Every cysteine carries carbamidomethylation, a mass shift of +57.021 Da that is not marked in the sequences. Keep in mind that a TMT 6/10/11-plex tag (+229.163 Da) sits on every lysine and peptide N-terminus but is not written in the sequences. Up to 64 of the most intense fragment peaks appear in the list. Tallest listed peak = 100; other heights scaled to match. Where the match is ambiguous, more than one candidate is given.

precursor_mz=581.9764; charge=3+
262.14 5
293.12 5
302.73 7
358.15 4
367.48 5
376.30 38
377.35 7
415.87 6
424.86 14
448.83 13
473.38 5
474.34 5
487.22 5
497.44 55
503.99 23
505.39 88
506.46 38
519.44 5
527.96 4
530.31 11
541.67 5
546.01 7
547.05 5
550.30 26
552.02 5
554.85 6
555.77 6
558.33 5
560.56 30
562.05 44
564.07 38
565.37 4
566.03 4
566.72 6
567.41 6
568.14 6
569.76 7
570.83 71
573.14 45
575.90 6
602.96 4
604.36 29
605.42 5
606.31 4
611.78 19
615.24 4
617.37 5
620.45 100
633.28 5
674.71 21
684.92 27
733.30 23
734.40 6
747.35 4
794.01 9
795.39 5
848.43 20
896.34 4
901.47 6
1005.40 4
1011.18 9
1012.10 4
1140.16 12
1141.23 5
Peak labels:
m/z 376.30: y1 +K
m/z 505.39: y2 +E
m/z 604.36: y3 +V
m/z 733.30: y4 +E
m/z 896.34: y5 +Y
m/z 448.83: y5 2+
m/z 519.44: b3 +TTS
m/z 633.28: b4 +N
m/z 747.35: b5 +N
m/z 848.43: b6 +T
m/z 424.86: b6 2+
m/z 570.83: b8 2+ +YE
m/z 620.45: b9 2+ +V
m/z 684.92: b10 2+ +E
m/z 487.22: y2-H2O
m/z 615.24: b4-H2O
m/z 497.44: b7-H2O 2+
m/z 562.05: b8-H2O 2+
m/z 611.78: b9-H2O 2+ or b9-NH3 2+
m/z 377.35: y1 M+1
m/z 605.42: y3 M+1
m/z 734.40: y4 M+1
Peptide: TTSNNTYEVEK
Confidence: near certain, 99%
Modifications: only the fixed ones | Molecular formula: C69[13C]8H124N16[15N]2O27 | Calculated mass: 1742.9092 Da | Precursor error: -1.1 ppm | Intensity explained: 58% | Protein: DNA-directed RNA polymerase III subunit RPC1 (POLR3A, O14802) | Species: Homo sapiens | Measured neutral mass: 1742.907 Da | Stretches of unproven order: T1-S3

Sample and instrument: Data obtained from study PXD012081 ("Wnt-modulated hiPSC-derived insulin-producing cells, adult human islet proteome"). In terms of species, the sample is from Homo sapiens. The sample: run type: fraction series; material: hiPSC-derived pancreatic endocrine cells and adult pancreatic islets (mixed in TMT pool); extract: basic pH reversed-phase peptide fraction. Peptides were generated by digestion with trypsin. Precursors were fragmented using CID; instrument: Orbitrap Fusion. Fragment masses are of low resolution, good to about 0.5 m/z.